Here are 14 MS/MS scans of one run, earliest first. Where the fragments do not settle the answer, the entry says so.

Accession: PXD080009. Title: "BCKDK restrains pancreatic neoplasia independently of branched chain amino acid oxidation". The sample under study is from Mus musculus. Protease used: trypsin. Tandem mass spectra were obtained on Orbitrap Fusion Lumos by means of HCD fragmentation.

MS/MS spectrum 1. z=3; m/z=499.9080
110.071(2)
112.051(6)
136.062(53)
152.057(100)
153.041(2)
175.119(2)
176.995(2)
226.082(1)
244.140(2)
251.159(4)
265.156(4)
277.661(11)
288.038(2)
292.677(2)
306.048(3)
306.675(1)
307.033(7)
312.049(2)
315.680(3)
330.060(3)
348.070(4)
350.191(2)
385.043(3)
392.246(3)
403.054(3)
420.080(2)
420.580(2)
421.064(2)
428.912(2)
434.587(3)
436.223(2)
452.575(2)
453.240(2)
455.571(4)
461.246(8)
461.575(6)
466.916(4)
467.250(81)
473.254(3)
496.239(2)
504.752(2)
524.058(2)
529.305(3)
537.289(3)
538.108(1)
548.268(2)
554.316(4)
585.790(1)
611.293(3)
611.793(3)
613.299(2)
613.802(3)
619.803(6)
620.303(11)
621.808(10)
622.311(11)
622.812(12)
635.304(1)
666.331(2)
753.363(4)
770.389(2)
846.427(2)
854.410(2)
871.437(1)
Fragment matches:
mz,ion
110.071,imm(H)
175.119,y1
244.140,y2-H3PO4
265.156,b2 2+
277.661,y5-H3PO4 2+
306.675,b3-H2O 2+
315.680,b3 2+
350.191,b4-H2O 2+
392.246,b1
436.223,y8-H3PO4 2+
467.250,precursor-H3PO4 3+
504.752,y9-H3PO4 2+
529.305,b2
554.316,y5-H3PO4
770.389,y7-H3PO4
846.427,b5
871.437,y8-H3PO4
Proposed peptides:
- [TMTpro]-SHTSEGPRS[Phospho]R | near certain

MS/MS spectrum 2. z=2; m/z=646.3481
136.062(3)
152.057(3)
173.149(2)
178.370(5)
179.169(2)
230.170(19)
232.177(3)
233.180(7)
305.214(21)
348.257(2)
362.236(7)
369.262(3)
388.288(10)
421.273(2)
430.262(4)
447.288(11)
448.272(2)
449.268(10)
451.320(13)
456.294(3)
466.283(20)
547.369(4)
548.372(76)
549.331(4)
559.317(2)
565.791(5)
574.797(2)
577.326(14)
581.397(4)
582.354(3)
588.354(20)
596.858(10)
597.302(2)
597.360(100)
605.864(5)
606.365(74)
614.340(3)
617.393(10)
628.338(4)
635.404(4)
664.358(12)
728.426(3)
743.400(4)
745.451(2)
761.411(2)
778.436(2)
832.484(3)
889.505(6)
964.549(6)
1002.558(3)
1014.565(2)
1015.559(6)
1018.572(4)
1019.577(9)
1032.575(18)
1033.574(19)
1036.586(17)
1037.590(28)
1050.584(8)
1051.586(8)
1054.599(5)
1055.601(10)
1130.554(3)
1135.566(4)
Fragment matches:
mz,ion
305.214,tag ion
362.236,b1
421.273,a2
449.268,b2
451.320,y1
548.372,y2
597.360,precursor-H3PO4 2+
743.400,b6-H3PO4
745.451,y5-H3PO4
832.484,y6-H3PO4
Proposed peptides:
- [TMTpro]-GSGGT[Phospho]PK[TMTpro] | very likely

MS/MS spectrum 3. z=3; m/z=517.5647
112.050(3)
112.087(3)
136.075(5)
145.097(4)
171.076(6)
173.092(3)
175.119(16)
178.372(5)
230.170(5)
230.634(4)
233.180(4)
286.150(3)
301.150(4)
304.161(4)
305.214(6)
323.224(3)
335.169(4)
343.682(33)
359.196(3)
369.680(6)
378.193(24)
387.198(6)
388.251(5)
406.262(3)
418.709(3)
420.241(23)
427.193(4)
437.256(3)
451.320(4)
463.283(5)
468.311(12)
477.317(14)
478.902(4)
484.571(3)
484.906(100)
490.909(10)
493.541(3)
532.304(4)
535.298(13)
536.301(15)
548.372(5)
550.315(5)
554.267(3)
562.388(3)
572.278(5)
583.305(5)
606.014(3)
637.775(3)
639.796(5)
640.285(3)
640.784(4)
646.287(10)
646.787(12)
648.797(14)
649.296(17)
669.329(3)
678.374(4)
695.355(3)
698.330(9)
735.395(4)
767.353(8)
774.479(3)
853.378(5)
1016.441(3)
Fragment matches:
mz,ion
112.087,imm(R-NH3)
136.075,imm(Y)
175.119,y1
230.634,y3 2+
286.150,y2-H2O
304.161,y2
305.214,tag ion
335.169,y5-NH3 2+
343.682,y5 2+
378.193,y6-H3PO4 2+
420.241,b1
484.906,precursor-H3PO4 3+
572.278,y4-NH3
583.305,b2
639.796,b8-H3PO4 2+
669.329,y5-NH3
698.330,b3
767.353,b4-H3PO4
Proposed peptides:
- [TMTpro]-DYDS[Phospho]PERER | near certain

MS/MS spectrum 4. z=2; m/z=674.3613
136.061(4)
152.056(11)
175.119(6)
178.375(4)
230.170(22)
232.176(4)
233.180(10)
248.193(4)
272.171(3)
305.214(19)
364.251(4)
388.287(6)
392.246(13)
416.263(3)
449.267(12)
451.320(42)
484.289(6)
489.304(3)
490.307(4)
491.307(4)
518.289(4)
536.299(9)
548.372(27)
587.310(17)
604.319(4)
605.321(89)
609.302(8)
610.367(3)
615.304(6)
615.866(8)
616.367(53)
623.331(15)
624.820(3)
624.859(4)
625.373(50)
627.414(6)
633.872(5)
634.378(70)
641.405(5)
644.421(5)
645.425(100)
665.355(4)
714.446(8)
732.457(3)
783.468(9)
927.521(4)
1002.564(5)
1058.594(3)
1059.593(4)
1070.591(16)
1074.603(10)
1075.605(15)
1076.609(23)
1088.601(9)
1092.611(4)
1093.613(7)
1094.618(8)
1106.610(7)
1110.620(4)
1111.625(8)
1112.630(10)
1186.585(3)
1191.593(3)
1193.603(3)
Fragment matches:
mz,ion
305.214,tag ion
364.251,a1
392.246,b1
449.267,b2
451.320,y1
518.289,b3-H2O
536.299,b3
548.372,y2
605.321,b4-H3PO4
625.373,precursor-H3PO4 2+
627.414,y3-H2O
645.425,y3
665.355,precursor-H2O 2+
714.446,y4-H3PO4
Proposed peptides:
- [TMTpro]-SGSS[Phospho]PPK[TMTpro] | near certain

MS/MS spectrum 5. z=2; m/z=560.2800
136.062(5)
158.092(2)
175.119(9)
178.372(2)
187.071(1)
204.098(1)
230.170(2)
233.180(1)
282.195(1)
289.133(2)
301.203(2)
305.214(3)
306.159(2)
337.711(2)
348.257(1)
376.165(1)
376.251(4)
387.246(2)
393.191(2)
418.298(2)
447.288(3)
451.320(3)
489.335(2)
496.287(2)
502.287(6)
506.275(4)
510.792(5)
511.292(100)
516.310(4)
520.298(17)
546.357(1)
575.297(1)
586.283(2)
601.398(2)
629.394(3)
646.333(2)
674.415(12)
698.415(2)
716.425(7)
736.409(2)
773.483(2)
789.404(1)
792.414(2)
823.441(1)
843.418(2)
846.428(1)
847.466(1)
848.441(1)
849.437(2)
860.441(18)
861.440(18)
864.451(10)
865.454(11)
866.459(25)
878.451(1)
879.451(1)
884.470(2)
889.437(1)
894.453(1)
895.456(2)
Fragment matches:
mz,ion
158.092,y1-NH3
175.119,y1
289.133,y2-NH3
305.214,tag ion
306.159,y2
348.257,a1
376.165,y3-NH3
376.251,b1
393.191,y3
447.288,b2
506.275,y4
511.292,precursor-H3PO4 2+
516.310,b3-H3PO4
575.297,y5-H3PO4
629.394,b4-H3PO4
646.333,y6-H3PO4
716.425,b5-H3PO4
847.466,b6-H3PO4
Proposed peptides:
- [TMTpro]-AAS[Phospho]LSMR | near certain

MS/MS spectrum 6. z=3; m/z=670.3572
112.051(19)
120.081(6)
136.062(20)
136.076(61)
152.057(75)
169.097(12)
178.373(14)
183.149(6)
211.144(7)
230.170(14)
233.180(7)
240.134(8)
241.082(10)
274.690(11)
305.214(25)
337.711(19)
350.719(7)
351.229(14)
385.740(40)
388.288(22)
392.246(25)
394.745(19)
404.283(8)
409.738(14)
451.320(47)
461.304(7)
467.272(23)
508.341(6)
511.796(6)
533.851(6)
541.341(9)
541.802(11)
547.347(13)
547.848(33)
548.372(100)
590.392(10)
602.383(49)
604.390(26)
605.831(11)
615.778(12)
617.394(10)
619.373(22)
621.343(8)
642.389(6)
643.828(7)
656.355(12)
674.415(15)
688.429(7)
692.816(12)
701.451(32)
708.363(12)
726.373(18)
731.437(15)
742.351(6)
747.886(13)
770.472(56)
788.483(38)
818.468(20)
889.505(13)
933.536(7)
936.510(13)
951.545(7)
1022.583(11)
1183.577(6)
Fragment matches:
mz,ion
136.076,imm(Y)
183.149,internal PL-CO
211.144,internal PL
274.690,y2 2+
305.214,tag ion
337.711,y4-H3PO4 2+
392.246,b1
409.738,y6-H3PO4 2+
451.320,y1
461.304,a2
548.372,y2
602.383,b3
617.394,y3-H3PO4
674.415,y4-H3PO4
701.451,b4
731.437,y5-H3PO4
770.472,b5-H2O
788.483,b5
818.468,y6-H3PO4
889.505,y7-H3PO4
933.536,b6-H2O
951.545,b6
1022.583,b7
Proposed peptides:
- [TMTpro]-SPLVSYAASGGS[Phospho]PK[TMTpro] | near certain

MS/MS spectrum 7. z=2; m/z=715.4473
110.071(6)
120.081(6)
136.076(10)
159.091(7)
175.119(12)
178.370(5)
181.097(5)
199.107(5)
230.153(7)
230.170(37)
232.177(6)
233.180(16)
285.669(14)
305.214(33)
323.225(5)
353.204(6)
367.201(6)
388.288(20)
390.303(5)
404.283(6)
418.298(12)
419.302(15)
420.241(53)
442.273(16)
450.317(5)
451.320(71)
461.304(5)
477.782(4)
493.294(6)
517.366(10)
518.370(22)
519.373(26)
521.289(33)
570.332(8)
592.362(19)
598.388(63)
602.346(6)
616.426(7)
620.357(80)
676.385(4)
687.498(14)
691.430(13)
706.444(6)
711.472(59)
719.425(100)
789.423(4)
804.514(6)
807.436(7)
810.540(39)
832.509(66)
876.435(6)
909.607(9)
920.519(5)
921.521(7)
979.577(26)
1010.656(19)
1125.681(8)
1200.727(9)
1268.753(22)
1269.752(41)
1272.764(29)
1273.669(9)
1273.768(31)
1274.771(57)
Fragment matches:
mz,ion
120.081,imm(F)
305.214,tag ion
420.241,b1
451.320,y1
493.294,a2
521.289,b2
592.362,a3
598.388,y2
602.346,b3-H2O
620.357,b3
691.430,a4
706.444,precursor-H2O 2+
711.472,y3
719.425,b4
804.514,a5
810.540,y4
832.509,b5
909.607,y5
979.577,b6
1010.656,y6
Proposed peptides:
- [TMTpro]-DTVVLFK[TMTpro] | near certain

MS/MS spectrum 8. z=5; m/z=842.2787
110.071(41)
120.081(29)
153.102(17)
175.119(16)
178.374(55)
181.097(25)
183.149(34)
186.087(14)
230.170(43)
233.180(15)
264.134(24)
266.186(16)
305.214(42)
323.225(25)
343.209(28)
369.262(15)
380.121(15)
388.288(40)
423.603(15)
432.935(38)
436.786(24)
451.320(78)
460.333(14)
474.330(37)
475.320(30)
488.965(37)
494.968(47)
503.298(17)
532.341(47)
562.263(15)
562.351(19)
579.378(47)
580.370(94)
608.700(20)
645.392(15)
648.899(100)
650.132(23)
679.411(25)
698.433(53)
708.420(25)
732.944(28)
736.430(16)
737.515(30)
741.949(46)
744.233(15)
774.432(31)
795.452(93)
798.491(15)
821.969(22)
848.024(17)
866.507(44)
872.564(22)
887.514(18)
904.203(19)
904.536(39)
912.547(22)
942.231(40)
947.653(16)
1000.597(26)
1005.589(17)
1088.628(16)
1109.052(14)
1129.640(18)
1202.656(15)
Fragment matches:
mz,ion
110.071,imm(H)
305.214,tag ion
369.262,b1 2+
380.121,internal PTT[Phospho]
432.935,b6 3+
451.320,y1
474.330,b3 2+
494.968,b8 3+
503.298,y6 2+
562.351,y2-NH3
579.378,y2
580.370,b5 2+
608.700,b11 3+
645.392,internal PK[TMTpro]D
648.899,b6 2+
698.433,b7 2+
708.420,y3
732.944,b8-H2O 2+
737.515,b1
741.949,b8 2+
774.432,internal EPK[TMTpro]D
795.452,y4
798.491,b9 2+
848.024,b10 2+
866.507,b15 3+
887.514,internal PK[TMTpro]DEI
904.203,b16 3+
904.536,b16 3+ isotope
912.547,b11 2+
947.653,b3
1000.597,internal PK[TMTpro]DEIL
1005.589,y6
1088.628,y7-H3PO4
Proposed peptides:
- [TMTpro]-K[TMTpro]PLPDHVSIVEPK[TMTpro]DEILPTT[Phospho]PISEQK[TMTpro] | very likely

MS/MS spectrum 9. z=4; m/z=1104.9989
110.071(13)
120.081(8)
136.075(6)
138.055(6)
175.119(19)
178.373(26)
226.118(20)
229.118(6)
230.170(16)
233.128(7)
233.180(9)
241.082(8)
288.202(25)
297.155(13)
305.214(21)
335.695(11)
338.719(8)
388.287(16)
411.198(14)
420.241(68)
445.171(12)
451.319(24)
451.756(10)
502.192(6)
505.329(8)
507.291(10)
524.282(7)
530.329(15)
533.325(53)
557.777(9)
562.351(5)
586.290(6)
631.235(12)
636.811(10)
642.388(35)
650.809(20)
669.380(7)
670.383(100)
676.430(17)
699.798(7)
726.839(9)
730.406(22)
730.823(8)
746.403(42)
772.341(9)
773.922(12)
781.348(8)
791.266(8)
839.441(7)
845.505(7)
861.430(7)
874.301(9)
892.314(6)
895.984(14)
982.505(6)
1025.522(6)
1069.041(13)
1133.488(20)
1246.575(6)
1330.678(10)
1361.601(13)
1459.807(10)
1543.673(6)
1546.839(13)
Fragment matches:
mz,ion
110.071,imm(H)
136.075,imm(Y)
175.119,y1
226.118,internal PQ
229.118,internal DL
288.202,y2
297.155,internal PQA
305.214,tag ion
335.695,b3 2+
411.198,internal PQAN
420.241,b1
505.329,a2
524.282,internal PQANL
530.329,y4
533.325,b2
557.777,b7-H3PO4 2+
586.290,b8-H3PO4 2+
642.388,a3
650.809,b9-H3PO4 2+
670.383,b3
699.798,b9 2+
730.406,y10-H3PO4 2+
730.823,b10-H3PO4 2+
746.403,y6
773.922,y11-H3PO4 2+
781.348,b11-H3PO4 2+
839.441,y12-H3PO4 2+
861.430,y7
895.984,y13-H3PO4 2+
1025.522,y16-H3PO4 2+
1069.041,y17-H3PO4 2+
1330.678,y22-H3PO4 2+
1459.807,y10-H3PO4
1546.839,y11-H3PO4
Proposed peptides:
- [TMTpro]-DIHPYS[Phospho]DGEC[Carbamidomethyl]TPQANLSSGDLMSPK[TMTpro]S[Phospho]DSELELR | very likely

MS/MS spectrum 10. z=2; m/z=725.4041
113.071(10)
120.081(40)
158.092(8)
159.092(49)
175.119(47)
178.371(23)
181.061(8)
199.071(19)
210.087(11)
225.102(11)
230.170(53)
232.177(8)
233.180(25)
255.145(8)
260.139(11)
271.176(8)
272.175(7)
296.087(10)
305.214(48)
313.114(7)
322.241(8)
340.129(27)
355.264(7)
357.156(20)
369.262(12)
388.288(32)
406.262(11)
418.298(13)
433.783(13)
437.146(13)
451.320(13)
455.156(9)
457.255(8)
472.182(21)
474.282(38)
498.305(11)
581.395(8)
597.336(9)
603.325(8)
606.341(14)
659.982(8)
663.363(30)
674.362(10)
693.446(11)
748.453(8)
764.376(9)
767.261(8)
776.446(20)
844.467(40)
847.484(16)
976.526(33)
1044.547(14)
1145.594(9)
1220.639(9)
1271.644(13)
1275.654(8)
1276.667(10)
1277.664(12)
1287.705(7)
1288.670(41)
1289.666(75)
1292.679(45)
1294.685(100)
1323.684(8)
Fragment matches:
mz,ion
158.092,y1-NH3
159.092,imm(W)
175.119,y1
271.176,y2-NH3
305.214,tag ion
406.262,b1
457.255,y3-NH3
474.282,y3
603.325,y4
606.341,b3
663.363,b4
674.362,y5
748.453,a5
776.446,b5
844.467,y7
847.484,b6
976.526,b7
1044.547,y9
Proposed peptides:
- [TMTpro]-TAEGIAEWLR | near certain

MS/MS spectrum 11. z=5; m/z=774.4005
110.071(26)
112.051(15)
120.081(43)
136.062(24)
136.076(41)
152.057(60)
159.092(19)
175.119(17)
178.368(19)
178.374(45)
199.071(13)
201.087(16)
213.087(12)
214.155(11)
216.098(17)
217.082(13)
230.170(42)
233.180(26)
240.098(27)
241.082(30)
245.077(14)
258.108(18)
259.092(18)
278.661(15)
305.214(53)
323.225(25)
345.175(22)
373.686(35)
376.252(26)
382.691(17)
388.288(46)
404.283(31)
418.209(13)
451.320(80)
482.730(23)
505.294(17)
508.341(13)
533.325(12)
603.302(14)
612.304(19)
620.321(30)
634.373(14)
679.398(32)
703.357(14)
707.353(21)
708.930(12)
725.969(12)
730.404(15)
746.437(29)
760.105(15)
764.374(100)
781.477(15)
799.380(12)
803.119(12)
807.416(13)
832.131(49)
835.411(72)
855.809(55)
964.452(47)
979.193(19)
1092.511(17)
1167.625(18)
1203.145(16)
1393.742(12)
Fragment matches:
mz,ion
159.092,imm(W)
216.098,internal SGA
240.098,internal GAE-H2O
258.108,internal GAE
305.214,tag ion
376.252,b1
451.320,y1
505.294,b2
620.321,b3
707.353,b4
764.374,b5
807.416,a6
835.411,b6
964.452,b7
1092.511,b8
Proposed peptides:
- [TMTpro]-AEDSGAEQLASEIEPSREESWVS[Phospho]IK[TMTpro]K[TMTpro] | long shot
- [TMTpro]-AEDSGAEQLASEIEPSREES[Phospho]WVSIK[TMTpro]K[TMTpro] | long shot
- [TMTpro]-AEDSGAEQLASEIEPS[Phospho]REESWVSIK[TMTpro]K[TMTpro] | long shot
- [TMTpro]-AEDSGAEQLAS[Phospho]EIEPSREESWVSIK[TMTpro]K[TMTpro] | long shot
The peaks do not settle the modification site.

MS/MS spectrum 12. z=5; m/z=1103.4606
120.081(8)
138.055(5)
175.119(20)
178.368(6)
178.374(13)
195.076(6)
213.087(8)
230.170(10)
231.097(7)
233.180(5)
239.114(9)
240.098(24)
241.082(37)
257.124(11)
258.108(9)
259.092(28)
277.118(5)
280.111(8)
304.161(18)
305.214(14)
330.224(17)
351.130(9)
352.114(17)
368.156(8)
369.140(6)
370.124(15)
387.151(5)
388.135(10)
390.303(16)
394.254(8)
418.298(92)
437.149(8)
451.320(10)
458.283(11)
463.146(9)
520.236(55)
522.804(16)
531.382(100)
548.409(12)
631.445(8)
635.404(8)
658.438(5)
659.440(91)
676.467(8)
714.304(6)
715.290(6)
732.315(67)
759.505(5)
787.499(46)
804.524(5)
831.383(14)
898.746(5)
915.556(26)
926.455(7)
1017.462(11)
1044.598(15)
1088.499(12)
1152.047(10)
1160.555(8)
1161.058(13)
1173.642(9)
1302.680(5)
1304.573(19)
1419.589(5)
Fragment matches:
mz,ion
120.081,imm(F)
175.119,y1
213.087,internal PD
231.097,internal EE-CO
240.098,internal QE-H2O
241.082,internal EE-H2O
257.124,internal QQ
258.108,internal QE
259.092,internal EE
277.118,internal FE
304.161,y2
305.214,tag ion
369.140,internal QEE-H2O
370.124,internal EEE-H2O
387.151,internal QEE
388.135,internal EEE
390.303,a1
418.298,b1
437.149,internal C[Carbamidomethyl]FE
520.236,y4
531.382,b2
631.445,a3
659.440,b3
714.304,y6-H2O
715.290,y6-NH3
732.315,y6
759.505,a4
787.499,b4
831.383,y7
915.556,b5
926.455,y13 2+
1017.462,y8
1044.598,b6
1088.499,y9
1160.555,y17-H3PO4 2+
1161.058,y17-H3PO4 2+ isotope
1173.642,b7
1302.680,b8
1304.573,y11
1419.589,y12
Proposed peptides:
- [TMTpro]-LLQQQEEEEAC[Carbamidomethyl]FEEEEDS[Phospho]DEEDQRS[Phospho]DK[TMTpro]DSEAWVPDSEER | near certain

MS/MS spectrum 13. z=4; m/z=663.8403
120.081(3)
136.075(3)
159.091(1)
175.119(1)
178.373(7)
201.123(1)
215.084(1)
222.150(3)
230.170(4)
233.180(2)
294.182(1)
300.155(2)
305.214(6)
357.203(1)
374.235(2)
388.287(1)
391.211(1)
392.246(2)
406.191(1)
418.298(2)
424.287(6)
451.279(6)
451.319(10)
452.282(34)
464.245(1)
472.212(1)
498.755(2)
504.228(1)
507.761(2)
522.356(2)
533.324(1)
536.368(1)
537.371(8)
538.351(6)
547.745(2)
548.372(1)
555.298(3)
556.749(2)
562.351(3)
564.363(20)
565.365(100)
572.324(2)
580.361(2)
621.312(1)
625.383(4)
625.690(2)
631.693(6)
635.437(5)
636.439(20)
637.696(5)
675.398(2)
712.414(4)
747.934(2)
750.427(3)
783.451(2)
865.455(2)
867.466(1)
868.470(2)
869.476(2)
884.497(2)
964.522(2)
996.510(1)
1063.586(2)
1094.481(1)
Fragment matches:
mz,ion
305.214,tag ion
392.246,b1
451.319,y1
538.351,y2
625.383,y3
712.414,y4
783.451,y5
867.466,y6-NH3
869.476,y14-H2O 2+
884.497,y6
1094.481,b8-H2O
Proposed peptides:
- [TMTpro]-SPPSGS[Phospho]QSLLEGIMTASSSK[TMTpro] | long shot
- [TMTpro]-S[Phospho]PPSGSQSLLEGIMTASSSK[TMTpro] | long shot
- [TMTpro]-SPPS[Phospho]GSQSLLEGIMTASSSK[TMTpro] | long shot
The peaks do not settle the modification site.

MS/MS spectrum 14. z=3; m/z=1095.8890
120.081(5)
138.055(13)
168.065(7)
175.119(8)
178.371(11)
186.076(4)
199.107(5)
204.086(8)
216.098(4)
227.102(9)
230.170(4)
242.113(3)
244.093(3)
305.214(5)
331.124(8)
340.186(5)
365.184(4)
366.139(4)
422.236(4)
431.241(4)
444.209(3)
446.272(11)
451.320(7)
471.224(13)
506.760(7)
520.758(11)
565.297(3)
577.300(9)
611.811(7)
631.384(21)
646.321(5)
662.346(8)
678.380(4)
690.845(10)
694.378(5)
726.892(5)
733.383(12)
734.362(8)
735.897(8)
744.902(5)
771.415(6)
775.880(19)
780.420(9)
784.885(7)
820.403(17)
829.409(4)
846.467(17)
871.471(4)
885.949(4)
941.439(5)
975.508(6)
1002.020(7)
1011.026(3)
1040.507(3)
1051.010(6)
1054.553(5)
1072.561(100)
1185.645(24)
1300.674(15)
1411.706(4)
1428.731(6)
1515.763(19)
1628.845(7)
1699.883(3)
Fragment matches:
mz,ion
175.119,y1
199.107,internal PE-CO
216.098,internal SQ
227.102,internal PE
244.093,internal QD
305.214,tag ion
331.124,internal SQD
340.186,internal IPE
365.184,b3 2+
422.236,b5-H3PO4 2+
444.209,internal LSQD
446.272,y4
471.224,b5 2+
520.758,b6 2+
577.300,b7 2+
611.811,b8-H2O 2+
631.384,b3-H3PO4
662.346,y6
690.845,b10-H2O 2+
694.378,b11-H3PO4 2+
733.383,y7
734.362,b11-H2O 2+
744.902,b12-H3PO4 2+
780.420,b13-H3PO4 2+
784.885,b12-H2O 2+
820.403,b13-H2O 2+
829.409,b13 2+
846.467,y8
885.949,b14 2+
941.439,b5
975.508,y9
1002.020,b17-H3PO4 2+
1040.507,b6
1051.010,b17 2+
1054.553,y10-H2O
1072.561,y10
1185.645,y11
1300.674,y12
1411.706,y13-NH3
1428.731,y13
1515.763,y14
1628.845,y15
1699.883,y16
Proposed peptides:
- [TMTpro]-TRS[Phospho]PDVISSASTALSQDIPEIASEALSR | very likely
- [TMTpro]-T[Phospho]RSPDVISSASTALSQDIPEIASEALSR | long shot
The peaks do not settle the modification site.